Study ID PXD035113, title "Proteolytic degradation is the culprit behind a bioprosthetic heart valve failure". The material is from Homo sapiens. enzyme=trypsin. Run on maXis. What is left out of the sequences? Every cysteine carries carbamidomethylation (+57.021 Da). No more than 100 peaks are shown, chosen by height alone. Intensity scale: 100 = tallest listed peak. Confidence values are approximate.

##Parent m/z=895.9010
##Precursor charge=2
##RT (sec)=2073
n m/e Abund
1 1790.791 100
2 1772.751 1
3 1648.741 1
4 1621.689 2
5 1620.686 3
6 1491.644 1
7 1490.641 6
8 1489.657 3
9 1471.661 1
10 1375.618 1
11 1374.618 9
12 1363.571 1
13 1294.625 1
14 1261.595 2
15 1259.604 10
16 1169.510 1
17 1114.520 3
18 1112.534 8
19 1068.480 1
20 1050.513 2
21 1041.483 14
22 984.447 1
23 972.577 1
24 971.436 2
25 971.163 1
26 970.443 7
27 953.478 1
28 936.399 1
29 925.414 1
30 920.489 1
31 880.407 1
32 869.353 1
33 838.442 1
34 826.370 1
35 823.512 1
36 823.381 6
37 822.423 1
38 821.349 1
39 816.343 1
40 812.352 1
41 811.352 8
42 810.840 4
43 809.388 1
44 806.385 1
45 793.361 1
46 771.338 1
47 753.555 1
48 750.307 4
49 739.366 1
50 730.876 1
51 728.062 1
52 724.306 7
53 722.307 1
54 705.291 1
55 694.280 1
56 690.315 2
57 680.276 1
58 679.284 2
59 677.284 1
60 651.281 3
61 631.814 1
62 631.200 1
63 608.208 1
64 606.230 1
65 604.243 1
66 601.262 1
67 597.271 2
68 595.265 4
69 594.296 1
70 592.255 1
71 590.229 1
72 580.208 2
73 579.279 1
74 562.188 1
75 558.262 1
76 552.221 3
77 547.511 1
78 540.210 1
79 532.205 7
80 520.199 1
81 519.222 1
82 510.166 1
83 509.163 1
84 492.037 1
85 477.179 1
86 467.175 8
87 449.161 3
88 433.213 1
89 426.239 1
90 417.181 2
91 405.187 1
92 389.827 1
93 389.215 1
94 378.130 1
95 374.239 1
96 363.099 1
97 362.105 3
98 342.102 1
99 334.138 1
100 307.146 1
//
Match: AVMDDFAAFVEKCCK (99%)
Error: +2.1 ppm; Cleavages seen: 12 of 14; From protein: Albumin (ALB, P02768); Location: 570-584
Annotation:
307.146  y(2)
334.138  internal DFA
378.130  internal DDF
417.181  b(4)
449.161  y(3)-H2O
467.175  y(3)
532.205  b(5)
595.265  y(4)
651.281  a(6)
679.284  b(6)
724.306  y(5)
750.307  b(7)
810.840  y(13)++
821.349  b(8)
823.381  y(6)
970.443  y(7)
1041.483  y(8)
1112.534  y(9)
1259.604  y(10)
1374.618  y(11)
1375.618  y(11) isotope
1471.661  y(12)-H2O
1489.657  y(12)
1620.686  y(13)
1621.689  y(13) isotope
1790.791  prec